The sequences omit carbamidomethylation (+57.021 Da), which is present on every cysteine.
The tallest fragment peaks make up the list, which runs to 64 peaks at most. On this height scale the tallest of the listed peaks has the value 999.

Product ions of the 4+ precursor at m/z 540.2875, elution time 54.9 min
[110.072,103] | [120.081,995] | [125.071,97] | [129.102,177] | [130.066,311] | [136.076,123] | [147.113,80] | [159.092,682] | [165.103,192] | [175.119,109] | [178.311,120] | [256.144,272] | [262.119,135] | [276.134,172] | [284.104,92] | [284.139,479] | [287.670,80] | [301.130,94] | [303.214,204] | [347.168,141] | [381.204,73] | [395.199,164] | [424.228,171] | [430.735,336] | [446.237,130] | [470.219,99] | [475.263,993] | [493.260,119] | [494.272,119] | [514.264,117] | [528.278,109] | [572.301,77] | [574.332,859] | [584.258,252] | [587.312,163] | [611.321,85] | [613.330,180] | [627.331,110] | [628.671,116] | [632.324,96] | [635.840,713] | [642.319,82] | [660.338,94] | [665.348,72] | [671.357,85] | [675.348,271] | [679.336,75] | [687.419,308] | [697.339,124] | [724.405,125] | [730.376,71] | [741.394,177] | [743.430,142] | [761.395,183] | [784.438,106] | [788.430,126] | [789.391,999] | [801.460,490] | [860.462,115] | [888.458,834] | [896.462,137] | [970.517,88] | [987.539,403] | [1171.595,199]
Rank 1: no reliable match
Measured neutral mass: 2157.121 Da

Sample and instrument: The digest was prepared with trypsin. Mass spectrometer: Orbitrap Fusion Lumos. Fragmentation method: HCD.